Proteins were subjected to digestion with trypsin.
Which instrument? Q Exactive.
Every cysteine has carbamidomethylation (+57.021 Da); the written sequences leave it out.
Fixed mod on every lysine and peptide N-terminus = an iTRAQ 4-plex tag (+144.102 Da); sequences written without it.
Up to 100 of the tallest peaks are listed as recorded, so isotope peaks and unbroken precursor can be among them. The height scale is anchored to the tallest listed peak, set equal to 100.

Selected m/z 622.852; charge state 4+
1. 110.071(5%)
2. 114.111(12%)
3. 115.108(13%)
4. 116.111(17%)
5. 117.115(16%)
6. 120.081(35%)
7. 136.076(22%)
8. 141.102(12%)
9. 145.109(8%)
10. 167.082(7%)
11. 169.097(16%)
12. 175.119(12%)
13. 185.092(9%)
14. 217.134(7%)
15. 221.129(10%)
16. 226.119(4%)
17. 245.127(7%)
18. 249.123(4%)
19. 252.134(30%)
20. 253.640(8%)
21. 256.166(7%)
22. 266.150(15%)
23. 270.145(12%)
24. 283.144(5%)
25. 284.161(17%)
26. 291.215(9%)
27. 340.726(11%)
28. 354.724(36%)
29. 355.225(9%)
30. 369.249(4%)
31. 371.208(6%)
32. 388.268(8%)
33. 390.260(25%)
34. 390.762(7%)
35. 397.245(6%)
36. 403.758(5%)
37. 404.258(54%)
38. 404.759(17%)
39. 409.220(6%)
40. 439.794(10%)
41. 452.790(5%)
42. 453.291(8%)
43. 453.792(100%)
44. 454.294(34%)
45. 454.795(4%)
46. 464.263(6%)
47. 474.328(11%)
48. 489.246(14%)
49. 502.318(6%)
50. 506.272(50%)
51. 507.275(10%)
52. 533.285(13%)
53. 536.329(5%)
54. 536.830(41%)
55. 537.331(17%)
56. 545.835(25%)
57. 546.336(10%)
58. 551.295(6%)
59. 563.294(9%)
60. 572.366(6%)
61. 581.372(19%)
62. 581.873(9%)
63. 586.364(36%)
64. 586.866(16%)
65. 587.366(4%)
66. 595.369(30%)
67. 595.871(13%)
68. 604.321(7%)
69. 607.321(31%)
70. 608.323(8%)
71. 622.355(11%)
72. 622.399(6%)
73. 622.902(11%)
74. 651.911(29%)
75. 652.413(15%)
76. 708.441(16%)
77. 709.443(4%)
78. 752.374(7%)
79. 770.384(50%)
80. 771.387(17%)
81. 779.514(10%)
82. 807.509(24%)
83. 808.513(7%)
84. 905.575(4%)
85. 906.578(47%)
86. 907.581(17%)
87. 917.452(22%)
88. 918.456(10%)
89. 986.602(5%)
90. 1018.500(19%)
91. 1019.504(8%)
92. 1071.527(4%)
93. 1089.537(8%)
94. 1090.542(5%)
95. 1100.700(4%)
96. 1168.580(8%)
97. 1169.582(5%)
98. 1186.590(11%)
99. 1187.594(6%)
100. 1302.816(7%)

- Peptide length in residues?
  20 residues long.

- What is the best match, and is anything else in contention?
  GKPHVVPSVLPATFYTPFSR (secure)

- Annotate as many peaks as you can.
  110.071 [imm(H)]; 114.111 [reporter ion]; 115.108 [reporter ion]; 116.111 [reporter ion]; 117.115 [reporter ion]; 120.081 [imm(F)]; 136.076 [imm(Y)]; 141.102 [internal-PA-CO]; 145.109 [tag ion]; 167.082 [internal-PS-H2O]; 169.097 [internal-PA]; 175.119 [y1]; 185.092 [internal-PS]; 221.129 [internal-TF-CO]; 245.127 [y2-NH3]; 249.123 [internal-TF]; 252.134 [internal-PAT-H2O]; 253.640 [y4^2]; 266.150 [internal-VPS-H2O]; 270.145 [internal-PAT]; 284.161 [internal-VPS]; 354.724 [b4^2]; 355.225 [b4^2 13C]; 397.245 [b9^3]; 404.258 [b5^2]; 404.759 [b5^2 13C]; 409.220 [y3]; 453.792 [b6^2]; 454.294 [b6^2 13C]; 454.795 [b6^2 13C2]; 474.328 [b2]; 489.246 [y4-NH3]; 502.318 [b7^2]; 506.272 [y4]; 507.275 [y4 13C]; 536.830 [b8-H2O^2]; 537.331 [b8-H2O^2 13C]; 545.835 [b8^2]; 546.336 [b8^2 13C]; 586.364 [b9-H2O^2]; 586.866 [b9-H2O^2 13C]; 587.366 [b9-H2O^2 13C2]; 595.369 [b9^2]; 595.871 [b9^2 13C]; 607.321 [y5]; 608.323 [y5 13C]; 651.911 [b10^2]; 652.413 [b10^2 13C]; 708.441 [b4]; 709.443 [b4 13C]; 752.374 [y6-H2O]; 770.384 [y6]; 771.387 [y6 13C]; 779.514 [a5]; 807.509 [b5]; 808.513 [b5 13C]; 906.578 [b6]; 907.581 [b6 13C]; 917.452 [y7]; 918.456 [y7 13C]; 986.602 [b7-NH3]; 1018.500 [y8]; 1019.504 [y8 13C]; 1071.527 [y9-H2O]; 1089.537 [y9]; 1090.542 [y9 13C]; 1168.580 [y10-H2O]; 1169.582 [y10-H2O 13C]; 1186.590 [y10]; 1187.594 [y10 13C]; 1302.816 [b10]

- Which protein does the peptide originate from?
  Alpha-N-acetylgalactosaminide alpha-2,6-sialyltransferase 2 (St6galnac2, C0J8I2), residues 234 to 253.

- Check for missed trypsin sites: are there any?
  No missed cleavages.

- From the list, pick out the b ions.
  b2, b4, b5, b6, b7, b8, b9 and b10.